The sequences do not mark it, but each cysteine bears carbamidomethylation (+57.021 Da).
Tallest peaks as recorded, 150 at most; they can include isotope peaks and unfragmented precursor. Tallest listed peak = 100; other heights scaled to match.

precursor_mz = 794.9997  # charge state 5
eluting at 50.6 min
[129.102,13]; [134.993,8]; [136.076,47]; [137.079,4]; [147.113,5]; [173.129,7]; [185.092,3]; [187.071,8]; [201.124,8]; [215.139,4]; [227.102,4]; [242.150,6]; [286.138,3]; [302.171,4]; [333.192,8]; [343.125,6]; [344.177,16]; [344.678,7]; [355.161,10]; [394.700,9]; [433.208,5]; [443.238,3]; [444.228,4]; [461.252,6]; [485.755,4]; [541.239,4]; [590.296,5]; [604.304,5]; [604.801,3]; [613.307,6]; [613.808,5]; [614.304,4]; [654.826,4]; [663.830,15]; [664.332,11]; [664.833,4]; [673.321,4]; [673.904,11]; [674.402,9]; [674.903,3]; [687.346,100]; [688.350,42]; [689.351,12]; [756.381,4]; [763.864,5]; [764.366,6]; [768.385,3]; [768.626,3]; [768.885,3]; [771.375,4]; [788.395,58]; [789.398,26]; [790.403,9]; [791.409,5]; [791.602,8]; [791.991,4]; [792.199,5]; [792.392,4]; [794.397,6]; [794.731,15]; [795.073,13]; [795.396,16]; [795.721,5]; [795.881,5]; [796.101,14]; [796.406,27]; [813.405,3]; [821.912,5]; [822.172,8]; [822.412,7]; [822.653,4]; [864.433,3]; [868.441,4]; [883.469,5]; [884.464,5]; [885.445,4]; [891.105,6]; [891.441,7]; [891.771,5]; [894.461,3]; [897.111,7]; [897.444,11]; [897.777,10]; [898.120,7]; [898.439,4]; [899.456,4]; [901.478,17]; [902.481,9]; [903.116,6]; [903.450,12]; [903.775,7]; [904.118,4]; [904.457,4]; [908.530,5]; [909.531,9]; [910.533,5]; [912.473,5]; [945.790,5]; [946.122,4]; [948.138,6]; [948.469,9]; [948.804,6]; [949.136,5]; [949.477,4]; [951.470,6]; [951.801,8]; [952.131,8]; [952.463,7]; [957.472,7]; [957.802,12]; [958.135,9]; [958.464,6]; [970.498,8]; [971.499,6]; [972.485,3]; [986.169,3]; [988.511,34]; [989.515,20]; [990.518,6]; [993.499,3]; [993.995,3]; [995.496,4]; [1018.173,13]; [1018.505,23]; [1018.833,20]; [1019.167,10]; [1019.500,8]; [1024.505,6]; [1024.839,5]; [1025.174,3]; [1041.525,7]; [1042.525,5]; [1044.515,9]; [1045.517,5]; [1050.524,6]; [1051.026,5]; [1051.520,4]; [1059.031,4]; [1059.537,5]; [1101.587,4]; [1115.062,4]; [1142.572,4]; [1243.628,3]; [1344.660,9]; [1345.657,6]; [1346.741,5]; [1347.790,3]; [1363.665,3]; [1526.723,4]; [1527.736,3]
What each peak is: y1-H2O (129.10); imm(Y) (136.08); imm(Y) 13C (137.08); y1 (147.11); int LS-CO (173.13); int SP (185.09); b2 (187.07); int LS (201.12); int LT (215.14); int PE (227.10); int GVE (286.14); int SLT (302.17); y2 (333.19); b4-H2O (343.13); y5^2 (344.18); y5^2 13C (344.68); int PEQ (355.16); y6^2 (394.70); y3-H2O (443.24); y3-NH3 (444.23); y3 (461.25); y8-H2O^2 (485.76); int PEQW (541.24); y4 (590.30); b13-H2O^2 (613.31); b13-H2O^2 13C (613.81); b13-H2O^2 13C2 (614.30); b14-H2O^2 (663.83); b14-H2O^2 13C (664.33); b14-H2O^2 13C2 (664.83); y5 (687.35); y5 13C (688.35); y5 13C2 (689.35); b8 (756.38); y6-NH3 (771.38); y6 (788.40); y6 13C (789.40); y6 13C2 (790.40); y6 13C3 (791.41); precursor-NH3^5 (791.60); b9 (813.41); y7-H2O (883.47); b10-H2O (894.46); y7 (901.48); y7 13C (902.48); b27^3 (903.12); b27^3 13C (903.45); b10 (912.47); b28^3 (957.47); b28^3 13C (957.80); b28^3 13C2 (958.14); b28^3 13C3 (958.46); y8-H2O (970.50); y8-H2O 13C (971.50); y8 (988.51); y8 13C (989.52); y8 13C2 (990.52); b20^2 (993.50); b20^2 13C (994.00); b11-NH3 (1024.51); b11 (1041.53); b11 13C (1042.53); b21^2 (1050.52); b21^2 13C (1051.03); b21^2 13C2 (1051.52); y9 (1101.59); b12 (1142.57); b13 (1243.63); b14 (1344.66); b14 13C (1345.66); b30-H2O^2 (1526.72)
Possible sequences:
1. ADSSPVKAGVETTTPSKQSNNKYAASSYLSLTPEQWK [high, 99%]
Modifications: none; Monoisotopic mass: 3969.9596 Da; Precursor error: +0.6 ppm; Explained intensity: 58%; Order not shown by the fragments: A1-D2, S3-A8, P15-N20, K22-S27

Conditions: The sample comes from Homo sapiens. Conditions of this sample: run type: fraction series; material: ureter tissue; clinical group: healthy; extract: whole tissue protein extract, OFFGel isoelectric focusing prefractionation, tryptic digest; method: Q Exactive, 120 min reversed-phase gradient, DDA; fraction: OFFGel fraction 6. Digested with trypsin. The spectra were recorded with HCD fragmentation.